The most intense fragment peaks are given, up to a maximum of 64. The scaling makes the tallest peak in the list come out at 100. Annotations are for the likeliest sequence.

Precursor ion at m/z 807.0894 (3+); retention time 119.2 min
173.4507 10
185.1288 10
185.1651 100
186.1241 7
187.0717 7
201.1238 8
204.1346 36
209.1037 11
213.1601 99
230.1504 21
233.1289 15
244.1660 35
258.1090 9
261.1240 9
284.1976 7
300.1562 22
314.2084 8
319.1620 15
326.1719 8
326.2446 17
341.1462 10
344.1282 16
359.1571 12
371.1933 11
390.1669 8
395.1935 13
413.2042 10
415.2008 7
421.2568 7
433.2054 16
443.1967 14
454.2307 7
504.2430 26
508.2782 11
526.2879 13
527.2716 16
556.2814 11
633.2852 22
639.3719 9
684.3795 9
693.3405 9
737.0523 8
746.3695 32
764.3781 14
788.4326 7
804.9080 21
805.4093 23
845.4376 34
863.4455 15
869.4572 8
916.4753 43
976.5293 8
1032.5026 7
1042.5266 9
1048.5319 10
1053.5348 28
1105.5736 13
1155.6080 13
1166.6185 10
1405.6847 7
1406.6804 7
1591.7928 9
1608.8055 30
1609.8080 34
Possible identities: unidentified

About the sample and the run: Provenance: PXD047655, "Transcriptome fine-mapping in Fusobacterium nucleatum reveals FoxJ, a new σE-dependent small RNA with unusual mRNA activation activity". The sample under study is from Fusobacterium nucleatum subsp. nucleatum ATCC 23726. Recorded for this sample: strain: ATCC 23726; material: cells; genome: NZ_CP028109.1. Protease: trypsin. The spectra come from Orbitrap Fusion, and fragmentation was by HCD.